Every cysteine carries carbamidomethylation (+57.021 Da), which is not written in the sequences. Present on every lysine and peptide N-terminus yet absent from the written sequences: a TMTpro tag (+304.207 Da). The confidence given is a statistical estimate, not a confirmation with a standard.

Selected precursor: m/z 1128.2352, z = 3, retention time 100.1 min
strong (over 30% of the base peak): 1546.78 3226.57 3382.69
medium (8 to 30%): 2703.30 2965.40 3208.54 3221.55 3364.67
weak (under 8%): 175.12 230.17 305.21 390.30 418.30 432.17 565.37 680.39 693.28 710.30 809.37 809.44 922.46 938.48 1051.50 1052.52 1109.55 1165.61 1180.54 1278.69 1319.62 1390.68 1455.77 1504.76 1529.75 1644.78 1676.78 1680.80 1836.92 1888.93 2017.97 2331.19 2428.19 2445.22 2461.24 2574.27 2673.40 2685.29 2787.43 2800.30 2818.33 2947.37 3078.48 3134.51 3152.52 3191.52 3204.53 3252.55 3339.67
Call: IFDEENILSELNDPLREEIVNFNCR 0.99
Modifications: only the fixed ones | Formula: C141[13C]7H233N37[15N]2O49S | Monoisotopic mass: 3381.6836 Da | Backbone bonds with an ion: 18 of 24 | Organism: Rattus norvegicus | Stretches of unproven order: L11-D13, P14-R16, F22-C24
Identified fragments: 175.12 [y1]; 710.30 [y5]; 809.37 [y6]; 922.46 [y7]; 1051.50 [y8]; 1180.54 [y9]; 1546.78 [y12]; 1888.93 [y15]; 2017.97 [y16]; 1109.55 [y18++]; 2331.19 [y19]; 2445.22 [y20]; 2574.27 [y21]; 2703.30 [y22]; 2818.33 [y23]; 2965.40 [y24]; 418.30 [b1]; 565.37 [b2]; 680.39 [b3]; 809.44 [b4]; 938.48 [b5]; 1052.52 [b6]; 1165.61 [b7]; 1278.69 [b8]; 1836.92 [b13]; 2461.24 [b18]; 2673.40 [b20]; 2787.43 [b21]; 432.17 [y3-NH3]; 693.28 [y5-NH3]; 1319.62 [y10-NH3]; 1529.75 [y12-NH3]; 1644.78 [y13-NH3]; 2428.19 [y20-NH3]; 2685.29 [y22-H2O]; 2800.30 [y23-H2O]; 2947.37 [y24-H2O]; 390.30 [a1]; 3382.69 [parent]; 305.21 [whole tag]

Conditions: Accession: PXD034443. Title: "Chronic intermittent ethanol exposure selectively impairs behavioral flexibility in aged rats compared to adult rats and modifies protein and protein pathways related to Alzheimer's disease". Organism of origin: Rattus norvegicus. Sample details: material: hippocampus; time: young adult (8 weeks old at start); tmt mix: ethanol gavage and water gavage rats; fraction: 19. The protease used was trypsin. Instrument = Q Exactive HF.